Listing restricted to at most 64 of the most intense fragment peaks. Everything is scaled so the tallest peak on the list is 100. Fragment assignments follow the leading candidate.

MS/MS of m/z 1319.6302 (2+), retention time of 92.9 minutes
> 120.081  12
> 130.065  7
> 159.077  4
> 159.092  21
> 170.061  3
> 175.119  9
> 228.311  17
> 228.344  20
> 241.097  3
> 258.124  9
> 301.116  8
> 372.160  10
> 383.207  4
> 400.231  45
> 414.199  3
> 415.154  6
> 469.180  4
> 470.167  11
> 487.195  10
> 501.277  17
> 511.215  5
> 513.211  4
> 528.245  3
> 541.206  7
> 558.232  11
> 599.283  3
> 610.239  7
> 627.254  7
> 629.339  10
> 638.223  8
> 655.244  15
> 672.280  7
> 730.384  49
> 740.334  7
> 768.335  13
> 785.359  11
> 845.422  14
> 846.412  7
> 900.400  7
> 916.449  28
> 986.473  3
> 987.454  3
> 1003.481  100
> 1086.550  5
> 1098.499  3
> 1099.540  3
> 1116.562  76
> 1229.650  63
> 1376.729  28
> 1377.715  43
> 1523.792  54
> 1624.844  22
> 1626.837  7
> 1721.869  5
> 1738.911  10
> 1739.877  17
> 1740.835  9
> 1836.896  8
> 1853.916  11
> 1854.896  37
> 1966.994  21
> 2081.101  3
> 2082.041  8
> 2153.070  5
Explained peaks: 175.119: y1 +R | 400.231: y3 +PQ | 501.277: y4 +T | 629.339: y5 +Q | 730.384: y6 +T | 845.422: y7 +D | 916.449: y8 +A | 1003.481: y9 +S | 1116.562: y10 +L | 1229.650: y11 +L | 1376.729: y12 +F | 1523.792: y13 +F | 1624.844: y14 +T | 1853.916: y16 +DN | 1966.994: y17 +L | 258.124: b2 +WA | 487.195: b4 +ND | 558.232: b5 +A | 672.280: b6 +N | 785.359: b7 +L | 383.207: y3-NH3 | 1099.540: y10-NH3 | 1721.869: y15-NH3 | 1836.896: y16-NH3 | 469.180: b4-H2O | 470.167: b4-NH3 | 541.206: b5-NH3 | 655.244: b6-NH3 | 768.335: b7-NH3 | 159.077: SA internal | 301.116: AND internal | 414.199: DANL internal | 120.081: imm. F | 159.092: imm. W
Suggested sequence: WANDANLDNTFFLLSADTQTPQR (very strong)
Mods: none
Chemical formula: C116H172N32O39
Monoisotopic mass: 2637.2459 Da
Mass error: -0.0 ppm
Matched intensity: 72%
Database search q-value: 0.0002
Source protein: PilC1 (pilC1, B6SE66)
Protein positions: 578-600
Organism: Kingella kingae
Neutral mass: 2637.246 Da
Residues the ladder does not order: W1-A2, N3-D4, D8-N9, P21-Q22

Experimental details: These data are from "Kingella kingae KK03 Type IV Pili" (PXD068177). The sample derives from Kingella kingae PYKK081. Proteomic identification of proteins in purified type IV pili from wild-type Kingella kingae strain KK03, used to find the minor pilins that make up the pilus. A single pilus preparation was analysed; the rest of the study used genetics, adherence, motility and transformation assays. Recorded for this sample: strain: KK03; genotype: wild type; material: purified type IV pili; medium: chocolate agar. Proteins were proteolysed with trypsin. Analysis was carried out on Orbitrap Exploris 480.